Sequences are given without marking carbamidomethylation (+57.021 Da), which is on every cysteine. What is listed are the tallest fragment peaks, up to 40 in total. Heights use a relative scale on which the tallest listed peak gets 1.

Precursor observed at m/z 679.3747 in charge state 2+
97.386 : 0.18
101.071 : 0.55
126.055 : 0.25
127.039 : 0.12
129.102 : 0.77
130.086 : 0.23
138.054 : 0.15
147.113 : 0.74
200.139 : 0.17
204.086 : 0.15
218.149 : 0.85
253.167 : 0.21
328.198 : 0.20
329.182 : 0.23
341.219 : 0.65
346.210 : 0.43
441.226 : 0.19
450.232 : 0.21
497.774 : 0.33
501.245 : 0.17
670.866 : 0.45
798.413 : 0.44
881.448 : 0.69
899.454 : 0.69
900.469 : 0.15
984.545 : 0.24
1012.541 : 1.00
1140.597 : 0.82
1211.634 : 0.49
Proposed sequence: LRGEAEAATIQAK
Match probability: 0.90
Mods: none
Chemical formula: C57H100N18O20
Theoretical neutral mass: 1356.7361 Da
Precursor mass error: -0.9 ppm
Backbone bonds with an ion: 5 of 12
Taxon: Nezara viridula
Order taken from the database: L1-A8
Matched peaks: 101.071 = Imm-Q, 129.102 = y1-18, 130.086 = y1-17, 147.113 = y1, 200.139 = y2-18, 218.149 = y2, 253.167 = b2-17, 328.198 = y3-18, 329.182 = y3-17, 346.210 = y3, 441.226 = b9-18^2, 450.232 = b9^2, 670.866 = p-17^2, 798.413 = b8, 881.448 = b9-18, 899.454 = b9, 984.545 = a10, 1012.541 = b10, 1140.597 = b11, 1211.634 = b12

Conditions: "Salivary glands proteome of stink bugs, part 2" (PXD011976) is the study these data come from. Organism: Nezara viridula. Sample conditions: material: salivary glands; sex and stage: mature female; extract: soluble protein extract, trypsin digest. Digest: trypsin. Instrument of acquisition: Q Exactive Plus.